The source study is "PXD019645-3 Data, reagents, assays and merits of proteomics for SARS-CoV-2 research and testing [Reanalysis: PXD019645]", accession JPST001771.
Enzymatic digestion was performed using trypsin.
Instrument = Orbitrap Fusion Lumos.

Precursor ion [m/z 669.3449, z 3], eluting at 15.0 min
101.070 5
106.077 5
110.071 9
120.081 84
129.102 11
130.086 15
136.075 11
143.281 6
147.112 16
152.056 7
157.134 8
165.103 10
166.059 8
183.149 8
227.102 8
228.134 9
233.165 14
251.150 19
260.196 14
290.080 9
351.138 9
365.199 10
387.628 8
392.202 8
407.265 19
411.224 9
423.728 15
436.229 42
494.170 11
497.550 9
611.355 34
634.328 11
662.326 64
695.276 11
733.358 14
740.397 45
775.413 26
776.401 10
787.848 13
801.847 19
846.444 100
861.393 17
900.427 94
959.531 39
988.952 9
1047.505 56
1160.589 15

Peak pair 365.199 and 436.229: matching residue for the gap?
Gap 71.030: alanine (A), residue mass 71.037.

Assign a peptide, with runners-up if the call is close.
IHNAPELALFC[Carbamidomethyl]EGFFLK
ID confidence: 99%
Other contenders: none

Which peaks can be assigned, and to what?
{"imm. H": 110.071, "imm. F": 120.081, "y1-H2O+": 129.102, "y1-NH3+": 130.086, "y1+": 147.112, "PE internal": 227.102, "b2+": 251.150, "y2+": 260.196, "C[Carbamidomethyl]E internal": 290.080, "b3+": 365.199, "y3+": 407.265, "APEL internal": 411.224, "b8++": 423.728, "b4+": 436.229, "FC[Carbamidomethyl]EG internal": 494.170, "y5+": 611.355, "a6+": 634.328, "b6+": 662.326, "y6+": 740.397, "b7+": 775.413, "b8+": 846.444, "y7+": 900.427, "b9+": 959.531, "y8+": 1047.505, "y9+": 1160.589}

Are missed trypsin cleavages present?
No missed cleavages.